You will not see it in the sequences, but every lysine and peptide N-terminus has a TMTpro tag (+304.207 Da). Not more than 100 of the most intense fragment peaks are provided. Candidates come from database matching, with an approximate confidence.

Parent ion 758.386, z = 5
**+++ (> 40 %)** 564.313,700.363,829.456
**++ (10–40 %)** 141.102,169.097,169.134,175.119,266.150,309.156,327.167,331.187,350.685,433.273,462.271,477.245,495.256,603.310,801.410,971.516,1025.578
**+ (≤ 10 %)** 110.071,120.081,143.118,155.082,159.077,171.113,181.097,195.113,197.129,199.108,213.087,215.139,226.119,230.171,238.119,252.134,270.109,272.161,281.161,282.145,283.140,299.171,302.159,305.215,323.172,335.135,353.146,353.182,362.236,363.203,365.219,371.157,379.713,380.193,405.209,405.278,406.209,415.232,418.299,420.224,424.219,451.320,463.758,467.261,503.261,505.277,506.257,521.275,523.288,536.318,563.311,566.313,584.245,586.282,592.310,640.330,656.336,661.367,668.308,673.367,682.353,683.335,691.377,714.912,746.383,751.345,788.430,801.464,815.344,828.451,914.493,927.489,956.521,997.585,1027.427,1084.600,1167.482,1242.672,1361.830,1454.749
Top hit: GAMPPAPVPAGTPAPPGPATM(+15.99)M(+15.99)PDGTLGLTPPTTER (confidence 90%)
Formula: C159[13C]7H268N40[15N]2O52S3; Backbone bonds with an ion: 17 of 35; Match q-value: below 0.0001; Species: Homo sapiens; Stretches of unproven order: P5-A6, P7-V8, P9-M22, P23-D24, G25-T26, T34-E35
Matched peaks: {"b3": 564.31, "y6": 700.36, "b6": 829.46, "b2": 433.27, "y9": 971.52, "y7": 801.41, "internal PAGT": 327.17, "y5": 603.31, "b8": 1025.58, "y6^2+": 350.69, "internal PA": 169.10, "internal PV-CO": 169.13, "internal PAGTPA": 495.26, "internal PPA": 266.15, "internal PPAPV": 462.27, "y1": 175.12, "internal PA-CO": 141.10, "internal PAG": 226.12, "a3": 536.32, "y6-NH3": 683.34, "internal PPG": 252.13, "y10": 1084.60, "y8": 914.49, "y14": 1454.75, "internal PV": 197.13, "a6": 801.46, "b4": 661.37, "internal PAPPG": 420.22, "internal PP": 195.11, "internal LG": 171.11, "internal PD": 213.09, "y12": 1242.67, "a2": 405.28, "b1": 362.24, "y5^2+": 302.16, "internal GTL": 272.16, "internal PAPV": 365.22, "internal PVPAGT": 523.29, "internal PAGTP": 424.22, "internal TP": 199.11, "intact tag": 305.22, "internal PDG": 270.11, "internal TL": 215.14, "internal LG-CO": 143.12, "y4": 506.26, "a8": 997.59, "internal TP-H2O": 181.10, "internal PPGPAT": 521.28, "internal PPAP": 363.20, "y3": 405.21, "internal PG": 155.08, "internal PDGT": 371.16, "internal APPG": 323.17, "y5-NH3": 586.28, "y6-H2O": 682.35, "internal GT": 159.08}

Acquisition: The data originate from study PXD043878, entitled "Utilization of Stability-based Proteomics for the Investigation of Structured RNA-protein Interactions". Organism(s): Homo sapiens. Sample details: strain: LNCaP; material: nuclear lysate. Enzymatic digestion was performed using trypsin. Instrument: Orbitrap Exploris 480; fragmentation: HCD.